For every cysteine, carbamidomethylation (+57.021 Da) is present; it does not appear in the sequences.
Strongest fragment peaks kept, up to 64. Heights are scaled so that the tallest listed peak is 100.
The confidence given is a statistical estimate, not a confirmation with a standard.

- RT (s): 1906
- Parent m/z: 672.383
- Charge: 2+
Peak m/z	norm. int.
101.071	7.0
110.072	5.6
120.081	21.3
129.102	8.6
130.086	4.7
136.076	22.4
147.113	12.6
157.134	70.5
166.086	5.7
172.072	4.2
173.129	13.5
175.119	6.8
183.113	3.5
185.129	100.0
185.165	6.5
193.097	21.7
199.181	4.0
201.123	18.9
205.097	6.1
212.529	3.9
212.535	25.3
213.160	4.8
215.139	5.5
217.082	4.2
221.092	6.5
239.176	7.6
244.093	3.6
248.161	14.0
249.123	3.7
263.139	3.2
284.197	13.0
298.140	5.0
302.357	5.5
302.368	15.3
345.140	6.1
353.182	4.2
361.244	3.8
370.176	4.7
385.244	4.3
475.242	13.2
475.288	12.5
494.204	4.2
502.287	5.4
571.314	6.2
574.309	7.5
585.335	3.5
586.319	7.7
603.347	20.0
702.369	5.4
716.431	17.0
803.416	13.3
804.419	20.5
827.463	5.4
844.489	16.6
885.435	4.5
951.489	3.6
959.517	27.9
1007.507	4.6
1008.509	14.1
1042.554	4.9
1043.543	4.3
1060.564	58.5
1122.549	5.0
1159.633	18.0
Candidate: ALVTDQIQNLTK
Reliability: 99%
Alternatives: none
Molecular formula: C58H102N16O20
Theoretical neutral mass: 1342.7456 Da
Cleavages seen: 10 of 11
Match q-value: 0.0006
Order not fixed by the main ion series: A1-L2
Marked peaks: y1 +K 147.113, y2 +T 248.161, y3 +L 361.244, y4 +N 475.288, y5 +Q 603.347, y6 +I 716.431, y7 +Q 844.489, y8 +D 959.517, y9 +T 1060.564, y10 +V 1159.633, b2 +AL 185.129, b3 +V 284.197, b4 +T 385.244, y1-H2O 129.102, y1-NH3 130.086, y5-H2O 585.335, y5-NH3 586.319, y7-NH3 827.463, y9-H2O 1042.554, y9-NH3 1043.543, y10-H2O 2+ 571.314, a2 157.134, internal VT-CO 173.129, internal VT-H2O 183.113, internal LV-CO 185.165, internal VT 201.123, internal LV 213.160, internal LT 215.139, internal TD 217.082, internal DQ 244.093, internal TDQ 345.140, imm. Q 101.071

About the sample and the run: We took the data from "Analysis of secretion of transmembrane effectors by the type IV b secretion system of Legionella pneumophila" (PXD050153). Taxonomy: Legionella pneumophila. The proteins underwent trypsin digestion. Instrument: Q Exactive; fragmentation: HCD.